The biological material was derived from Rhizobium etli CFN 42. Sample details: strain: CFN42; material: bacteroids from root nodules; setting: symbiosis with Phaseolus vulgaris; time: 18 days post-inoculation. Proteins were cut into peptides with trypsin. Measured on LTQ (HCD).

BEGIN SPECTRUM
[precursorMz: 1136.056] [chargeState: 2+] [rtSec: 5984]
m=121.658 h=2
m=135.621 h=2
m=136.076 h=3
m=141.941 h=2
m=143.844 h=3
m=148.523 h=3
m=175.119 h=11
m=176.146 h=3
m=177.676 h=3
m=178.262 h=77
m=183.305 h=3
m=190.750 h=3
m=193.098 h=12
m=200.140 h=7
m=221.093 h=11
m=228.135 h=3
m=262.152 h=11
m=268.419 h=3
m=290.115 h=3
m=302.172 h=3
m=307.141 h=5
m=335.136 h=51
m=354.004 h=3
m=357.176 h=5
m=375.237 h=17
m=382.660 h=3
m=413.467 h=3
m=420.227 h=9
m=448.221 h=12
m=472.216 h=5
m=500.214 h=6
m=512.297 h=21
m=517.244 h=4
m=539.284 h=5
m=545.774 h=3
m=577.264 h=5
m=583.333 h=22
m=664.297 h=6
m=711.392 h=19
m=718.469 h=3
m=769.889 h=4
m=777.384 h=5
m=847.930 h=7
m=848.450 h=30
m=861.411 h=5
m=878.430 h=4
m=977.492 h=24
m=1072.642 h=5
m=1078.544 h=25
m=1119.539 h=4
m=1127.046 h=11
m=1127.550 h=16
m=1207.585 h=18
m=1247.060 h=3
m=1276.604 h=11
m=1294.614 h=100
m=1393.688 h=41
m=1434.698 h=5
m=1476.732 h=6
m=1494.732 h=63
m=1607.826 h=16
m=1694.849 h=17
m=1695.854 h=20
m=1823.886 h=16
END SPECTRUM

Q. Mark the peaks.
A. 175.119: y1; 262.152: y2; 375.237: y3; 512.297: y4; 583.333: y5; 711.392: y6; 848.450: y7; 1078.544: y9; 1207.585: y10; 1393.688: y12; 1494.732: y13; 1607.826: y14; 1694.849: y15; 847.930: y15++; 1823.886: y16; 221.093: b2; 335.136: b3; 448.221: b4; 577.264: b5; 664.297: b6; 777.384: b7; 878.430: b8; 977.492: b9; 1294.614: b12; 1476.732: y13-H2O; 861.411: b8-NH3; 1276.604: b12-H2O; 193.098: a2; 307.141: a3; 420.227: a4; 1127.046: prec-H2O++; 1127.550: prec-NH3++; 200.140: int NI-CO; 228.135: int NI; 302.172: int SLT; 357.176: int NIE; 136.076: Imm-Y; 1695.854: y15 13C

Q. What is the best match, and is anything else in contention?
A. GYNIESLTVSETEHQAHLSR (prob. 99%)

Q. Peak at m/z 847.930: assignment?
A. The identity of the m/z 847.930 peak is y15++: the last 15 residues (SLTVSETEHQAHLSR), charge 2+.